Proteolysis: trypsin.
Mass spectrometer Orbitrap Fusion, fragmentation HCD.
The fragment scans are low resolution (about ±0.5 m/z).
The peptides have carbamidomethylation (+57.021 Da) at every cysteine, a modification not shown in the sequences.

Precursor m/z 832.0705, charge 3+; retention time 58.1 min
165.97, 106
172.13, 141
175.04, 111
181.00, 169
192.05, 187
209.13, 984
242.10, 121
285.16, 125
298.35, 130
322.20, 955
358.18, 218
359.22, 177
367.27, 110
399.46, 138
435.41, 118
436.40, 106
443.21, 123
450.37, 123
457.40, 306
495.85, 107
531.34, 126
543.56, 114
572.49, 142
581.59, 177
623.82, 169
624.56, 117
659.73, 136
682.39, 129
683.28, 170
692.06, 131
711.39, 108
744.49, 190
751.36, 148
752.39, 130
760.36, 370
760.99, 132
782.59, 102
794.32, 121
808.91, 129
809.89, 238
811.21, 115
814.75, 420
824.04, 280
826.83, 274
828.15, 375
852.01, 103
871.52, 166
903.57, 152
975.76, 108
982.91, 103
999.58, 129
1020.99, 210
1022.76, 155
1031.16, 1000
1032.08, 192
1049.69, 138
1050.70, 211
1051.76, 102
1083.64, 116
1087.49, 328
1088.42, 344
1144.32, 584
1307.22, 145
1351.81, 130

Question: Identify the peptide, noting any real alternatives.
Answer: AHILPACQHFAYLEVGDENGPR
Conf.: secure, 99%

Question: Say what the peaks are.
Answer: [(175.04, "y1"), (181.00, "a2"), (209.13, "b2"), (322.20, "b3"), (435.41, "b4"), (443.21, "y4"), (543.56, "y10++"), (572.49, "y5"), (623.82, "b11++"), (744.49, "y7"), (1083.64, "b19++"), (1087.49, "y19++")]